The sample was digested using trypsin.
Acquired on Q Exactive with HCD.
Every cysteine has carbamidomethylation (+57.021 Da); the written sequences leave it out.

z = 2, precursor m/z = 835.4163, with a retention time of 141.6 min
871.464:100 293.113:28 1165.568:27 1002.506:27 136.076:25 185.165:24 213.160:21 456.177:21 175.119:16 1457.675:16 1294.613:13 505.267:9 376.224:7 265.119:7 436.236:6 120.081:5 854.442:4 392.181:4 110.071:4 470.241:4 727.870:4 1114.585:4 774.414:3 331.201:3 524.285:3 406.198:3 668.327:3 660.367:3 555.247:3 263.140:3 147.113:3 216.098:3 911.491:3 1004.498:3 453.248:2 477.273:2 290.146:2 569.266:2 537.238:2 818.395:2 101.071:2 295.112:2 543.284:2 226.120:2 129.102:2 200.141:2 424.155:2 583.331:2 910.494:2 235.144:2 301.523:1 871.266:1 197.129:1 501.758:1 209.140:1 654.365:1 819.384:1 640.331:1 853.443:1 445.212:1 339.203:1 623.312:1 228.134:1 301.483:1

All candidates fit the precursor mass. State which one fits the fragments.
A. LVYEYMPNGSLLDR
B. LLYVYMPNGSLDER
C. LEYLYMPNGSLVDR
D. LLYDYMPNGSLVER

LVYEYMPNGSLLDR, candidate A.

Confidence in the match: very high, 99%
Fragment assignments:
Imm-Y 136.076
y1+ 175.119
a2+ 185.165
b2+ 213.160
internal VY-CO 235.144
internal VY 263.140
internal YE-CO 265.119
y2+ 290.146
internal YE 293.113
internal YM 295.112
b3+ 376.224
internal VYE 392.181
internal EYM 424.155
y8++ 436.236
internal YEY 456.177
a4+ 477.273
y9++ 501.758
b4+ 505.267
internal VYEY 555.247
a5+ 640.331
y6+ 660.367
b5+ 668.327
y7+ 774.414
y8-NH3+ 854.442
y8+ 871.464
y9+ 1002.506
y10+ 1165.568
y11+ 1294.613
y12+ 1457.675